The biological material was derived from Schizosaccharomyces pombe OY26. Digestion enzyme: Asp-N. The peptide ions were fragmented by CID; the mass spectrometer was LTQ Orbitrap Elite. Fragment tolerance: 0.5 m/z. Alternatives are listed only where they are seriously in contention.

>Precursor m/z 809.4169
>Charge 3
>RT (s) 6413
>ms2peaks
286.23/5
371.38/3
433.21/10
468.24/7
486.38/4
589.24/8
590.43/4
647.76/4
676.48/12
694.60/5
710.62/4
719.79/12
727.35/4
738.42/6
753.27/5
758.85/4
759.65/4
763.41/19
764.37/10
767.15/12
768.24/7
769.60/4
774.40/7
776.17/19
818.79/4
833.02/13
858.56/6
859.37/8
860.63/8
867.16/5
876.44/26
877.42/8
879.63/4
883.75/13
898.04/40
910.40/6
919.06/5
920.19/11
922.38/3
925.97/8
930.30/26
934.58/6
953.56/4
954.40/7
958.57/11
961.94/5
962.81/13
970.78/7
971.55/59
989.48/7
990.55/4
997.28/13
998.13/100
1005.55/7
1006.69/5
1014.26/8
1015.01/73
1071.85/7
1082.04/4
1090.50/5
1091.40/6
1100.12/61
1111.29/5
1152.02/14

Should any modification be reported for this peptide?
No modifications to list.

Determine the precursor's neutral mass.
The calculation (m/z − 1.00728) × 3 returns 2425.229 Da.

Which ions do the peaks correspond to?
{"b3": 286.23, "y4": 433.21, "b5-H2O": 468.24, "b5": 486.38, "y5": 589.24, "y6": 676.48, "b12 2+": 719.79, "y7": 763.41, "y7 isotope": 764.37, "b13-H2O 2+": 767.15, "b8": 769.60, "b13 2+": 776.17, "y8-NH3": 859.37, "y8": 876.44, "y8 isotope": 877.42, "y9": 989.48, "y9 isotope": 990.55, "y17 2+": 1015.01}

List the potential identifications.
DIGLSPSVWRYYLLSSRPETS
Certainty: 99%

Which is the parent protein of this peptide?
Probable methionine--tRNA ligase, cytoplasmic (rar1, Q9UUF2), residues 567 to 587.

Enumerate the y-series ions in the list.
y4, y5, y6, y7, y8, y9 and y17.

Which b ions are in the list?
b3, b5, b8, b12 and b13.